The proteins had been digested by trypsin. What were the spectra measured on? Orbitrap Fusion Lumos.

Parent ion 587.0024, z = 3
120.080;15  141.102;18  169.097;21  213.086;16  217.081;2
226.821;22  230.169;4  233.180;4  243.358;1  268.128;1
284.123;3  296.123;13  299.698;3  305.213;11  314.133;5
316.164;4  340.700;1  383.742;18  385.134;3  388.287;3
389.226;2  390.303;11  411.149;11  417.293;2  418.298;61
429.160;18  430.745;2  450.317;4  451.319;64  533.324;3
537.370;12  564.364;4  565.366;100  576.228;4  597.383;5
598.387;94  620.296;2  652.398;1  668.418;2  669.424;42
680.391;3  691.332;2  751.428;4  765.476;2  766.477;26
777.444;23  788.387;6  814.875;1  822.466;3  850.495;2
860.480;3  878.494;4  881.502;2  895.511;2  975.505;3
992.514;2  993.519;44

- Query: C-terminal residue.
  That is lysine (K).

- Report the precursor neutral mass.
  Take the m/z, subtract 1.00728, multiply what remains by 3, and you get 1757.985 Da.

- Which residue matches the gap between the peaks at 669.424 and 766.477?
  For a gap of 97.053, the match is proline (P), with residue mass 97.053.

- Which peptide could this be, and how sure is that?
  (+304.21)-LFPDTDPAFK(+304.21)
Estimated probability: 99%

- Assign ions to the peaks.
  451.319 -> y1 +K(+304.21), 598.387 -> y2 +F, 299.698 -> y2++, 669.424 -> y3 +A, 766.477 -> y4 +P, 383.742 -> y4++, 881.502 -> y5 +D, 418.298 -> b1 +(+304.21)-L, 565.366 -> b2 +F, 777.444 -> b4 +PD, 878.494 -> b5 +T, 993.519 -> b6 +D, 652.398 -> y3-NH3, 860.480 -> b5-H2O, 975.505 -> b6-H2O, 390.303 -> a1, 537.370 -> a2, 850.495 -> a5, 141.102 -> internal-PA-CO, 169.097 -> internal-PA, 213.086 -> internal-PD, 217.081 -> internal-DT, 284.123 -> internal-DPA, 296.123 -> internal-PDT-H2O, 314.133 -> internal-PDT, 316.164 -> internal-PAF, 429.160 -> internal-PDTD, 120.080 -> F immonium, 305.213 -> cleaved tag
Likely co-fragmented peptide: (+304.21)-DLFAAFPATAGSER, 3+, precursor 586.31. Ions: 533.324 -> b2, 620.296 -> y6, 680.391 -> b3, 691.332 -> y7, 751.428 -> b4, 788.387 -> y8, 822.466 -> b5